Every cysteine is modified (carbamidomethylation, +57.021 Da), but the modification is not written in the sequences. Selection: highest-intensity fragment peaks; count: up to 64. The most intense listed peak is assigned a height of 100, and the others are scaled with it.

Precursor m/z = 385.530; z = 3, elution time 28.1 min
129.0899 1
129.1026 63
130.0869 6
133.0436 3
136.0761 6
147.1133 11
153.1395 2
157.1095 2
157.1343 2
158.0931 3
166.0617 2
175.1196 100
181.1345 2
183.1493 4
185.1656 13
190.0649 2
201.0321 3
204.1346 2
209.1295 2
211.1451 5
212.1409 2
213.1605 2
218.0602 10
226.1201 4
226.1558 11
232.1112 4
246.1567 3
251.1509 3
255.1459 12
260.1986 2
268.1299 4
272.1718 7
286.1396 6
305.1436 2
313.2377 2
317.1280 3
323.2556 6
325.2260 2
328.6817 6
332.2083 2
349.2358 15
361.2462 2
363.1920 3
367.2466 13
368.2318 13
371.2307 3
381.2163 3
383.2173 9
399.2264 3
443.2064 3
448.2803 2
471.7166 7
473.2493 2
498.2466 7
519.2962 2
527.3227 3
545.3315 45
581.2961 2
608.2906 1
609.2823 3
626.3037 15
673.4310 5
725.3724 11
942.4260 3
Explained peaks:
y1	175.12
y2	246.16
y3	383.22
y4	498.25
y5	626.30
y6	725.37
y6++	363.19
y7++	443.21
y8	942.43
y8++	471.72
b2	213.16
y1-H2O	157.11
y1-NH3	158.09
y5-H2O	608.29
y5-NH3	609.28
y5-NH3++	305.14
a2	185.17
internal VGC	317.13
Imm-C(cam)	133.04
Ranking:
1. IVGCVQDHAR, high, 99%
Modified residues: only the fixed ones
Chemical formula: C47H79N17O15S
Monoisotopic mass: 1153.5662 Da
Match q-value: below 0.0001
From protein: Thrombospondin type-1 domain-containing protein 4-like protein (100861590, H2E289)
Residues: 294-303
Organism: Bombyx mori
Precursor neutral mass: 1153.568 Da
Order not shown by the fragments: I1-V2

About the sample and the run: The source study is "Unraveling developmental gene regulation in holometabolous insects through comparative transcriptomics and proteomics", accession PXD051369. This sample is of Bombyx mori origin. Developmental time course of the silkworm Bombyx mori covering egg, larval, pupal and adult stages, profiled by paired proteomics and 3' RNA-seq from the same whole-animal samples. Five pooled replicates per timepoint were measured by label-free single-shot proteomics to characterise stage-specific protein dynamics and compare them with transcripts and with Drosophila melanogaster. The sample: material: whole animal; time: pupa, day 3 post-pupation; stage: pupa. The digesting enzyme was trypsin. Instrument = Orbitrap Exploris 480; fragmentation = HCD.